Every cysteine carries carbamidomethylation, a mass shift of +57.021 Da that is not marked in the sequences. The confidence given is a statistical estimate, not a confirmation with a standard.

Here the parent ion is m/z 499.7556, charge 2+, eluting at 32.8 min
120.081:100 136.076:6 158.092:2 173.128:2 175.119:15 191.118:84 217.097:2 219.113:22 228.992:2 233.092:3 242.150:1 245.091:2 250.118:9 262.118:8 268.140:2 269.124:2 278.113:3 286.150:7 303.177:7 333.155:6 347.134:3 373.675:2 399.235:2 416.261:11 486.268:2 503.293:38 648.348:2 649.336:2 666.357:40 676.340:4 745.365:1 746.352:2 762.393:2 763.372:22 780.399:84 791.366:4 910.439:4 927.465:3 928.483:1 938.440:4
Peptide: AFNYSLQR [0.99]
Chemical formula: C45H67N13O13 | Calculated mass: 997.4981 Da | Order taken from the database: none
Peak labels:
ion	m/z
immonium F	120.08
immonium Y	136.08
y(1)-NH3	158.09
y(1)	175.12
a(2)	191.12
b(2)	219.11
int. LQ	242.15
int. NY-CO	250.12
int. FN	262.12
int. NY	278.11
y(2)-NH3	286.15
y(2)	303.18
b(3)	333.16
y(3)-NH3	399.24
y(3)	416.26
y(4)-NH3	486.27
y(4)	503.29
y(5)-H2O	648.35
y(5)-NH3	649.34
y(5)	666.36
y(6)-H2O	762.39
y(6)-NH3	763.37
y(6)	780.40
y(7)-NH3	910.44
y(7)	927.47

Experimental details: Recorded for this sample: organism: Metallosphaera javensis; material: whole cells; treatment: none (host monoculture). Enzyme used for proteolysis: trypsin. Mass spectrometer Orbitrap Exploris 480, fragmentation HCD.